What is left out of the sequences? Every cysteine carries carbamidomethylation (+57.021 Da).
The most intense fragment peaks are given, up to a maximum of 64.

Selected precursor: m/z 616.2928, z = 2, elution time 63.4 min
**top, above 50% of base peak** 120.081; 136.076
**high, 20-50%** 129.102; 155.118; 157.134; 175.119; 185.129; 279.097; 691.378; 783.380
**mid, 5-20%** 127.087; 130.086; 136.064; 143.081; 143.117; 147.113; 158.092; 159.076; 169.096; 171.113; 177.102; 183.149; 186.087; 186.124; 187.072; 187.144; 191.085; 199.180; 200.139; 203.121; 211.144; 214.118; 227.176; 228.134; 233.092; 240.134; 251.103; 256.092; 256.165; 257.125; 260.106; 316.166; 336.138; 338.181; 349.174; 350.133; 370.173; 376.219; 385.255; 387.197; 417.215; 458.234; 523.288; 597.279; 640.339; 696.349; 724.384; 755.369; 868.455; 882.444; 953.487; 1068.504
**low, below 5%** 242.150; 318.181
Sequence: YN[+0.9840]AVSVMQYR (confidence 99%)
PTMs: deamidation on N2
Molecular formula: C54H82N14O17S
Precursor error: +0.6 ppm
Explained intensity: 37%
Bonds covered: 8 of 9
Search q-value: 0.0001
Neutral mass: 1230.571 Da
Annotation: 136.08 is Y immonium, 158.09 is y1-NH3+, 175.12 is y1+, 251.10 is a2+, 279.10 is b2+, 338.18 is y2+, 350.13 is b3+, 417.22 is internal VSVM, 597.28 is y4+, 696.35 is y5+, 783.38 is y6+, 882.44 is y7+, 953.49 is y8+, 1068.50 is y9+

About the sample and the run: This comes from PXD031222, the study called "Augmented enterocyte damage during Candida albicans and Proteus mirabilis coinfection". The study covers Candida albicans and Proteus mirabilis HI4320. Experimental condition: strain: HI4320; medium: KBM cell culture medium; treatment: none (unconditioned medium); time: 5 h. Protease used: trypsin. What were the spectra measured on? Q Exactive HF.